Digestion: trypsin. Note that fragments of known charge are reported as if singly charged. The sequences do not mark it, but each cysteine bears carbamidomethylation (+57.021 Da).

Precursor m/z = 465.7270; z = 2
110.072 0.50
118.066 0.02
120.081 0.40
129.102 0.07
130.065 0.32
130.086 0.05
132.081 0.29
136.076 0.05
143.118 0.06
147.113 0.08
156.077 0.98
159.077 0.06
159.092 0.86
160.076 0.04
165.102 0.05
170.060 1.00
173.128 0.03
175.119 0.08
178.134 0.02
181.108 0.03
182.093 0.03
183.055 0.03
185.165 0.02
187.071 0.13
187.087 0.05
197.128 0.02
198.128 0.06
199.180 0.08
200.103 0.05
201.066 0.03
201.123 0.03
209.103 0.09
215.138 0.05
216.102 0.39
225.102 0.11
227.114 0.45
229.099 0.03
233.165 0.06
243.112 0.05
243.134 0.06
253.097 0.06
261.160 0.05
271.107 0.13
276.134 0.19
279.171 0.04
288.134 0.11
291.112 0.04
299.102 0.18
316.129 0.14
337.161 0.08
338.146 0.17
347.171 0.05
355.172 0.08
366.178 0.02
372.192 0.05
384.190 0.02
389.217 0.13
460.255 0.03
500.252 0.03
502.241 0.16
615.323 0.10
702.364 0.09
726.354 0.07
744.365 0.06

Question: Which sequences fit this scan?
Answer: WELFQAH
Match confidence: 99%

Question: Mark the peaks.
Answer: 110.07 (immonium H), 120.08 (immonium F), 156.08 (y1), 159.09 (immonium W), 200.10 (internal QA), 209.10 (y2-H2O), 215.14 (internal EL-CO), 227.11 (y2), 233.17 (internal LF-CO), 243.11 (y4-NH3++), 243.13 (internal EL), 261.16 (internal LF), 276.13 (internal FQ), 288.13 (a2), 316.13 (b2), 337.16 (y3-H2O), 338.15 (y3-NH3), 347.17 (internal FQA), 355.17 (y3), 389.22 (internal LFQ), 460.26 (internal LFQA), 502.24 (y4), 615.32 (y5), 726.35 (y6-H2O), 744.37 (y6)